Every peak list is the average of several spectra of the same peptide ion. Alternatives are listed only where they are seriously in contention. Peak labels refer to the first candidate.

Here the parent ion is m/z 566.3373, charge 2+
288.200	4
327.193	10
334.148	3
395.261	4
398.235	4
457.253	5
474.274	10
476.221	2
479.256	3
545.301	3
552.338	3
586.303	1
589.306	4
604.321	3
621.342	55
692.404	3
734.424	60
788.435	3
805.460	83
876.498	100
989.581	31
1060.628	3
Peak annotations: 876.498 (y(7)); 805.460 (y(6)); 734.424 (y(5)); 621.342 (y(4)); 989.581 (y(8)); 474.274 (y(3)); 327.193 (internal ALAA); 457.253 (y(3)-17); 288.200 (y(2)); 398.235 (b(5)); 604.321 (y(4)-17); 788.435 (y(6)-17); 334.148 (internal FW)
First choice: AALAALFWLR
Assignment confidence: 0.99
Modified residues: none; Molecular formula: C56H86N14O11; Calculated monoisotopic mass: 1130.6600 Da; Share of listed intensity explained: 94%; Backbone bonds with an ion: 7 of 9

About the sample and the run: The origin of the sample is Zea mays. The peptide ions were fragmented by CID.